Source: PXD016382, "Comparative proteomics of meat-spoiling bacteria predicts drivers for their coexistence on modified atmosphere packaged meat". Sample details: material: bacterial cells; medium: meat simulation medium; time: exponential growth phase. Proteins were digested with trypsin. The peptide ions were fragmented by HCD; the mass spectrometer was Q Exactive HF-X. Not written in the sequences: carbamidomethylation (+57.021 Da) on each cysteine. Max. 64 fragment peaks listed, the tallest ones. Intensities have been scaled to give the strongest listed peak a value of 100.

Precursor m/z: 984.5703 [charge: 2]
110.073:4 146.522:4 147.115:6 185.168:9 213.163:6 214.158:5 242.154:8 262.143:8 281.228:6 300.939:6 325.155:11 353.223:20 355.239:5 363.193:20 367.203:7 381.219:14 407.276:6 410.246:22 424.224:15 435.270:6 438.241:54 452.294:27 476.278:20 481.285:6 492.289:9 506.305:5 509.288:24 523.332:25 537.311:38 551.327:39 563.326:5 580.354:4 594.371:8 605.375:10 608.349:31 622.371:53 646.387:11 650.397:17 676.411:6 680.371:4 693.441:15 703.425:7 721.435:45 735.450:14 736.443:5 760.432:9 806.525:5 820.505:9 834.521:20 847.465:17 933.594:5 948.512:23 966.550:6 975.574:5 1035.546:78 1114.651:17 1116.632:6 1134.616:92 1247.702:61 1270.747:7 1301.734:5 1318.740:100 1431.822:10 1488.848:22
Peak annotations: 147.115 y1 | 185.168 a2 | 213.163 b2 | 242.154 GIA internal | 262.143 y2 | 325.155 N[-17.0265]GLG internal | 355.239 LGIA internal | 363.193 y3 | 367.203 b4 | 381.219 LN[-17.0265]GL internal | 476.278 y4 | 537.311 b6 | 646.387 y6 | 650.397 b7 | 693.441 a8 | 703.425 b8-H2O | 721.435 b8 | 760.432 y7 | 806.525 a9 | 834.521 b9 | 847.465 y8 | 933.594 b10 | 948.512 y9 | 1035.546 y10 | 1134.616 y11 | 1247.702 y12 | 1318.740 y13 | 1431.822 y14 | 1488.848 y15
Potential peptides:
* VLN[-17.0265]GLGIAIVSTSNGLLTDK 70%
Neutral mass: 1967.126 Da